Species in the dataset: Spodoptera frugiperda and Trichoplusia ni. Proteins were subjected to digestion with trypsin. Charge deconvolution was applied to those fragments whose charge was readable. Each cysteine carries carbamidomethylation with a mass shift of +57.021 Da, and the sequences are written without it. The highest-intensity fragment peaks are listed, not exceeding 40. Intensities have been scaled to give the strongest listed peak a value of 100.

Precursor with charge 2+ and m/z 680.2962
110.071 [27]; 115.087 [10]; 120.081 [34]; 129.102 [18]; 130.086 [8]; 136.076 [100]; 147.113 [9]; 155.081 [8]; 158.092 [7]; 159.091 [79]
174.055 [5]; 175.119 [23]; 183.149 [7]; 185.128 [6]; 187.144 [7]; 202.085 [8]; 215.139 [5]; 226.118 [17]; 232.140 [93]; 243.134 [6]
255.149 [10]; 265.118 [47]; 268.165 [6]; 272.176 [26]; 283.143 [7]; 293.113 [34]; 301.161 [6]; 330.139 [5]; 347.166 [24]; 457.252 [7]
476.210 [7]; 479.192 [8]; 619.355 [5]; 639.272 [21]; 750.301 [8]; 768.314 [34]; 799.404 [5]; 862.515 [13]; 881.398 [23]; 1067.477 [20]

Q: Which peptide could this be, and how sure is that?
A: YEWIEYEN(deam)GR (firm)

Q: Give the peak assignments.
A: y(1) 175.119 | y(2) 232.140 | y(3) 347.166 | y(4) 476.210 | y(5) 639.272 | y(6) 768.314 | y(7) 881.398 | y(8) 1067.477 | b(2) 293.113 | b(3) 479.192 | y(1)-17 158.092 | y(3)-17 330.139 | y(6)-18 750.301 | a(2) 265.118 | internal IE-28 215.139 | internal IE 243.134 | immonium Y 136.076 | immonium W 159.091

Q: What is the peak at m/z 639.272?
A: The ion y(5) gives the peak at m/z 639.272; it corresponds to the last 5 residues (YENGR), charge 1+.